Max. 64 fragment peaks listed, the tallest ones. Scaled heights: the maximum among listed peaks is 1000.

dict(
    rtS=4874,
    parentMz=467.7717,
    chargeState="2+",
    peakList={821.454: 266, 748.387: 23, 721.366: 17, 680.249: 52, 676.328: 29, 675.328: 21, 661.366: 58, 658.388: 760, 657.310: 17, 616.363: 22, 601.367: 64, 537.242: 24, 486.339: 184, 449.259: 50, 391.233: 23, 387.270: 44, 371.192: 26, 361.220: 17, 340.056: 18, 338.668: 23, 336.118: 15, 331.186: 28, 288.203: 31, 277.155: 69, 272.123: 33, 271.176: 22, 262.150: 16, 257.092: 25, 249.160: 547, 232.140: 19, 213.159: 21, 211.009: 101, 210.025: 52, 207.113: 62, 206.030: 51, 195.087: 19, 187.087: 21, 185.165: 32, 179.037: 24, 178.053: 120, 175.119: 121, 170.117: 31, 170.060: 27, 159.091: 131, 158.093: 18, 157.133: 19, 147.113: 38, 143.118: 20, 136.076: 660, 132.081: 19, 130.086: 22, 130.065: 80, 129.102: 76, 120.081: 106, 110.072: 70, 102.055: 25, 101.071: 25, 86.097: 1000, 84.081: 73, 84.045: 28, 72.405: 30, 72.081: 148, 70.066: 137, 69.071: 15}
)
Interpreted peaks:
m/z 175.119: y1
m/z 288.203: y2
m/z 387.270: y3
m/z 486.339: y4
m/z 601.367: y5
m/z 658.388: y6
m/z 821.454: y7
m/z 277.155: b2
m/z 158.093: y1-NH3
m/z 271.176: y2-NH3
m/z 249.160: a2
m/z 185.165: int. VL-CO
m/z 213.159: int. VL
m/z 272.123: int. GDV
m/z 336.118: int. YGD
m/z 371.192: int. GDVV
m/z 72.081: imm V
m/z 86.097: imm L/I
m/z 136.076: imm Y
Proposed peptide: LYGDVVLR (high)
Molecular formula: C43H71N11O12 | Monoisotopic mass: 933.5284 Da | Error: +0.5 ppm | Matched intensity: 68% | Backbone bonds with an ion: 7 of 7 | Precursor neutral mass: 933.529 Da

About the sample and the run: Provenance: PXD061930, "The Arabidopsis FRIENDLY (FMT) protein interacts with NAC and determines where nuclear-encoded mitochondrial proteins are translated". The material is from Arabidopsis thaliana. Digest: trypsin. Instrument of acquisition: Q Exactive Plus.